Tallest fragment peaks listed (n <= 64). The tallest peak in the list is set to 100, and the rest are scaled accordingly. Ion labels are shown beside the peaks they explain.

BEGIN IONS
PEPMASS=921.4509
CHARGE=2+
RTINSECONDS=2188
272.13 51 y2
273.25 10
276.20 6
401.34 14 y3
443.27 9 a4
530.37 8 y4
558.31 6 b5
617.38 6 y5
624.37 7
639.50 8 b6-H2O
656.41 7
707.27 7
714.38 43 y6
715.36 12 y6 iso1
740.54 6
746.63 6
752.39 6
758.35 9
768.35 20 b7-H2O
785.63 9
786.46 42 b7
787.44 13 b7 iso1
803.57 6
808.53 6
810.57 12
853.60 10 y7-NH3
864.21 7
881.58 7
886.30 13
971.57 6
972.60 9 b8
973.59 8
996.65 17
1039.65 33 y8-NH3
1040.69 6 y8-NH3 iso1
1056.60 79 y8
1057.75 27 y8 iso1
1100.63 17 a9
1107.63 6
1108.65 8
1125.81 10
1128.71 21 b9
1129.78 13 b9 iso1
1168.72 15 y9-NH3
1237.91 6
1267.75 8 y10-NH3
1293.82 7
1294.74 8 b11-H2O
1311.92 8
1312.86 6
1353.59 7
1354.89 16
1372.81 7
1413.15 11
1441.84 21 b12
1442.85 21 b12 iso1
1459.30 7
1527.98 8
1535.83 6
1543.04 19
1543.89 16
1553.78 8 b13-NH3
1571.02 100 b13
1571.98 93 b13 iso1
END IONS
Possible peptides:
- GLYHSVEWRPSEEPR [99%]
Modified residues: none | Explained intensity: 70% | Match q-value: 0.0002 | Observed mass: 1840.887 Da

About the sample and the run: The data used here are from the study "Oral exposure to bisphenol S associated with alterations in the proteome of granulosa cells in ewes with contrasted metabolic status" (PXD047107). The origin of the sample is Ovis aries. Conditions of this sample: strain: Ile-de-France; material: granulosa cells from preovulatory follicles; fraction: gel band 1. Protease used: trypsin. Run on LTQ Orbitrap Velos. Fragment m/z values are accurate only to about 0.5.